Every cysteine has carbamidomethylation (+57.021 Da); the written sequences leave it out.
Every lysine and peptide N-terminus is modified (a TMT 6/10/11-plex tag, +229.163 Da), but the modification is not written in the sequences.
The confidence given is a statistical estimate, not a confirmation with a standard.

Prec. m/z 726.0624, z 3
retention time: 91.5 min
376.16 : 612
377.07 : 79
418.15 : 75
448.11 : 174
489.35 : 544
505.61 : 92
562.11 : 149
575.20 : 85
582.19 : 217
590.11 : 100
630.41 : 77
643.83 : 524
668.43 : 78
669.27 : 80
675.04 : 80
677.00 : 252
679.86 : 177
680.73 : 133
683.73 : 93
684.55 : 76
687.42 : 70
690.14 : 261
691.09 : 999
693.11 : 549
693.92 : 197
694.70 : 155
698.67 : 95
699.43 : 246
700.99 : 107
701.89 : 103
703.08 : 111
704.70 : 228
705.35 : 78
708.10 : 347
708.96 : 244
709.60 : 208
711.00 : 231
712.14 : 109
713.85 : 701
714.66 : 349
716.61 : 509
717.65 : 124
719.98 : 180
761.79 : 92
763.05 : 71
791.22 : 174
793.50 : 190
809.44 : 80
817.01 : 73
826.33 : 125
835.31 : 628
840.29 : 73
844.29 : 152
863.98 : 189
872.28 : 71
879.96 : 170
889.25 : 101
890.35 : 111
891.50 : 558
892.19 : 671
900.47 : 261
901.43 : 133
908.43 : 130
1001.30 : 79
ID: YTDCLQLYVNSTLK (prob. 99%)
Modified residues: only the fixed ones; Calculated mass: 2175.1651 Da; Mass error: +0.1 ppm; Share of listed intensity explained: 32%; Bonds covered: 6 of 13; From protein: Reticulon-1 (Rtn1, Q8K0T0); Position in protein: 679-692; Order not fixed by the main ion series: Y1-C4, L5-L7, N10-T12
Explained peaks: y1 (376.16); y1 13C (377.07); y2 (489.35); b7^2+ (562.11); b8^2+ (643.83); b9^2+ (693.11); y10^2+ (704.70); y5 (791.22); b12-H2O^2+ (835.31); b12^2+ (844.29); y6 (890.35); y13^2+ or b13-H2O^2+ (892.19)

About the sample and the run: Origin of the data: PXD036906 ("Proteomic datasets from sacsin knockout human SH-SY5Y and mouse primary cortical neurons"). The biological source of the sample is Mus musculus. Proteins were cut into peptides with trypsin. Frag. method: CID. Fragment m/z values are accurate only to about 0.5.